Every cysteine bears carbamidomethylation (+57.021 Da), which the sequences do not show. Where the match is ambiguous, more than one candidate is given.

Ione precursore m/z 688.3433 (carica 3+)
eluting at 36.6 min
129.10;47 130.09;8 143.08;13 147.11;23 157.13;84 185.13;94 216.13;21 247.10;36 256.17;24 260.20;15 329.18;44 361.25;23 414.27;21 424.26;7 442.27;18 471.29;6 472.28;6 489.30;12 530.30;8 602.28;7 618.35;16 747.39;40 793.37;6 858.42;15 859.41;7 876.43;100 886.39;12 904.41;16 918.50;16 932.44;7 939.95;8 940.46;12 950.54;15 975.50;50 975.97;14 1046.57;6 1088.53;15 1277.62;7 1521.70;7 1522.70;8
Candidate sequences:
1. LAAASKDESSQVEEEQTLK [0.99]
Error: +0.7 ppm | Explained intensity: 79% | Backbone bonds with an ion: 13 of 18 | From protein: glutamate synthase (NADH) (LOC101254281, A0A3Q7FKX4) | Position in protein: 1674-1692 | Neutral mass: 2062.008 Da
Matched peaks: y1-H2O = 129.10, y1-NH3 = 130.09, int AA = 143.08, y1 = 147.11, a2 = 157.13, b2 = 185.13, int SK = 216.13, b3 = 256.17, y2 = 260.20, b7 2+ = 329.18, y3 = 361.25, y4-H2O = 471.29, y4-NH3 = 472.28, y4 = 489.30, y5 = 618.35, y6 = 747.39, y7-H2O = 858.42, y7-NH3 = 859.41, y7 = 876.43, y17 2+ = 939.95, y17 2+ isotope = 940.46, y8 = 975.50, b11 = 1088.53, y11 = 1277.62, y13 = 1521.70, y13 isotope = 1522.70

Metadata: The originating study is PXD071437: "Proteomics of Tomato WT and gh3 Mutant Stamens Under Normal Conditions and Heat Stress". The specimen is from Solanum lycopersicum. Stamens ground, lysed in SDT buffer, FASP tryptic digestion, nano-UPLC coupled to Q Exactive Plus orbitrap mass spectrometer. Conditions of this sample: strain: Micro-Tom; material: stamens from 10 mm floral buds. For digestion, trypsin was used.